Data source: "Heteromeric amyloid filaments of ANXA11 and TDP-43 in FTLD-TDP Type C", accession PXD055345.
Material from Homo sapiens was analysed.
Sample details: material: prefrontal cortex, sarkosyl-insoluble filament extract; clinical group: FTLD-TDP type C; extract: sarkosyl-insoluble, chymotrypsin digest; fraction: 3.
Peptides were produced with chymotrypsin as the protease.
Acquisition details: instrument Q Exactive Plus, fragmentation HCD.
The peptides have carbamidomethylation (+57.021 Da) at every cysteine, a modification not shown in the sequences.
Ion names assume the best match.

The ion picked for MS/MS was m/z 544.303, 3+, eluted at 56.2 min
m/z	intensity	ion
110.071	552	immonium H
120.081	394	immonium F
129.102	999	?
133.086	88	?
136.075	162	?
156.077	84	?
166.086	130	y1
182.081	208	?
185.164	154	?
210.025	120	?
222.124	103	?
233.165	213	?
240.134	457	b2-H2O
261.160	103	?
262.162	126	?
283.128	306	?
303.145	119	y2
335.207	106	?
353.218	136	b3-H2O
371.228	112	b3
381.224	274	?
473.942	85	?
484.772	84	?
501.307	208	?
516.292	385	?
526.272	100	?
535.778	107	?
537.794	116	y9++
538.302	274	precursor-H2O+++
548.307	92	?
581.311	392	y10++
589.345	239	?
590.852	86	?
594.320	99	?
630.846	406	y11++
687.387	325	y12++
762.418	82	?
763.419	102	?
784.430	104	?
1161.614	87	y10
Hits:
1) EKIVSGKVRFPSHF [high]
Chemical formula: C76H119N21O19
Theoretical neutral mass: 1629.8991 Da
Intensity explained: 42%
Backbone bonds with an ion: 6 of 13
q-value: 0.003
Observed mass: 1629.887 Da
Residues the ladder does not order: E1-K2, G6-S12